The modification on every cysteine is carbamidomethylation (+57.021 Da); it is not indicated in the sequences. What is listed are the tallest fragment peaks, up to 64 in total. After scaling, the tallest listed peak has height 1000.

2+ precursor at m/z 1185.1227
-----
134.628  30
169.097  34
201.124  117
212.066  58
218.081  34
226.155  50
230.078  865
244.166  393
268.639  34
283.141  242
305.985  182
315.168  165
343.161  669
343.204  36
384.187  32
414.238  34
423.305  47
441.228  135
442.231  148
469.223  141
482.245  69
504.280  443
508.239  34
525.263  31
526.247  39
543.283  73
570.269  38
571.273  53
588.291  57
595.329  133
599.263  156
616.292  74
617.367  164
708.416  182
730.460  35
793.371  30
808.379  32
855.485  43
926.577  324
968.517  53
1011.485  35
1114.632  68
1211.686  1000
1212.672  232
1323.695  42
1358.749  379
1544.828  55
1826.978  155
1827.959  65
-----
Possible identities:
#1 DNIVTPANWFPGMPVILPYPK, 0.99
Modified residues: none | Formula: C114H169N25O28S | Error: +0.8 ppm | Intensity explained: 80% | Bonds covered: 13 of 20 | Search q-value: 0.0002 | Species: Clostridioides difficile | Measured neutral mass: 2368.231 Da
Fragment assignments:
- 1211.686: y11
- 230.078: b2
- 343.161: b3
- 504.280: y4
- 244.166: y2
- 1358.749: y12
- 926.577: y8
- 283.141: internal PAN
- 315.168: a3
- 617.367: y5
- 1826.978: y16
- 442.231: b4
- 469.223: internal PANW
- 595.329: internal PGMPVI
- 201.124: internal VT
- 616.292: internal PANWF
- 543.283: b5
- 482.245: internal PGMPV
- 1114.632: y10
- 212.066: b2-H2O
- 1544.828: y13
- 226.155: y2-H2O
- 526.247: b5-NH3
- 730.460: y6
- 1011.485: b9
- 414.238: a4
- 169.097: internal PA
- 384.187: internal TPAN
- 808.379: b8-NH3
- 525.263: b5-H2O

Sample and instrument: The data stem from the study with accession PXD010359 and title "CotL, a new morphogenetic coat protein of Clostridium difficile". Biological source: Clostridioides difficile 630. Experimental condition: strain: 630; material: spores; extract: total spore proteins, urea 8 M. Digestion protease: trypsin. Instrument = Q Exactive HF; fragmentation = HCD.